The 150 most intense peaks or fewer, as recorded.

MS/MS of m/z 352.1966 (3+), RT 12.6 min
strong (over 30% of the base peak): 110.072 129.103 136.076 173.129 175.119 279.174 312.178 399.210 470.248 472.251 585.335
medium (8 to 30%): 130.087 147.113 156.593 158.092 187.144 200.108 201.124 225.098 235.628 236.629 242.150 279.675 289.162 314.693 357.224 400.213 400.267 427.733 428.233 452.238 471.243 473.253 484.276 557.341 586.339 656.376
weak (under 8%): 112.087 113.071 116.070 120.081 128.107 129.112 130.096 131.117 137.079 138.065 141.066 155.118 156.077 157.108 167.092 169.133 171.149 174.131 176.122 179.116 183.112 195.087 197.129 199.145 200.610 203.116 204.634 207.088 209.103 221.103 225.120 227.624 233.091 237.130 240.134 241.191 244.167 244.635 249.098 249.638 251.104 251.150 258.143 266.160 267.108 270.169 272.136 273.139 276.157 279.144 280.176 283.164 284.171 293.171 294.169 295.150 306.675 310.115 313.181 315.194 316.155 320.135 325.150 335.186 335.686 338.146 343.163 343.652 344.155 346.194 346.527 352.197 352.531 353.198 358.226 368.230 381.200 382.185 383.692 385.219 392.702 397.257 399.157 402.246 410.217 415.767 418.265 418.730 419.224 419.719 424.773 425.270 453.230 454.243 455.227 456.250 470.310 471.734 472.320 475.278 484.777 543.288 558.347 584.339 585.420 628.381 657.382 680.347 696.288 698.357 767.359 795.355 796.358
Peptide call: SIRDLASHR (confidence 99%)
Mods: none; Calculated monoisotopic mass: 1053.5679 Da; Precursor mass error: +0.0 ppm; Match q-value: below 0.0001; Taxon: Homo sapiens; Measured neutral mass: 1053.568 Da
Peaks accounted for:
110.072: H immonium
112.087: R-NH3 immonium
156.593: y2(2+)
157.108: y1-H2O
158.092: y1-NH3
173.129: a2
174.131: a2 M+1
175.119: y1
176.122: y1 M+1
179.116: b3(2+)
183.112: b2-H2O
200.108: y3(2+)
200.610: y3(2+) M+1
201.124: b2
207.088: SH-H2O internal
225.098: SH internal
227.624: b4-H2O(2+)
235.628: y4(2+)
236.629: b4(2+)
237.130: b4(2+) M+1
272.136: RD internal
273.139: RD internal M+1
283.164: y5-H2O(2+)
293.171: b5(2+)
294.169: y2-H2O
295.150: y2-NH3
312.178: y2
313.181: y2 M+1
346.194: parent-H2O(3+)
346.527: parent-H2O(3+) M+1
352.197: parent(3+)
352.531: parent(3+) M+1
357.224: b3
358.226: b3 M+1
381.200: y3-H2O
382.185: y3-NH3
385.219: IRD internal
399.210: y3
400.213: y3 M+1
418.730: y7-H2O(2+)
419.224: y7-NH3(2+)
427.733: y7(2+)
428.233: y7(2+) M+1
452.238: y4-H2O
454.243: b4-H2O
455.227: b4-NH3
470.248: y4
472.251: b4
473.253: b4 M+1
484.276: y8(2+)
484.777: y8(2+) M+1
557.341: a5
558.347: a5 M+1
585.335: b5
586.339: b5 M+1
628.381: a6
656.376: b6
657.382: b6 M+1
680.347: y6-H2O
698.357: y6

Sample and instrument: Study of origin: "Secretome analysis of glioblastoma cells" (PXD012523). Species: Homo sapiens. Sample details: strain: LN308 glioblastoma cell line; material: conditioned medium (secretome); medium: serum-free DMEM; extract: ethanol-precipitated proteins, tryptic digest. Digested with trypsin. Mass spectrometer: Q Exactive. Fragmentation method: HCD.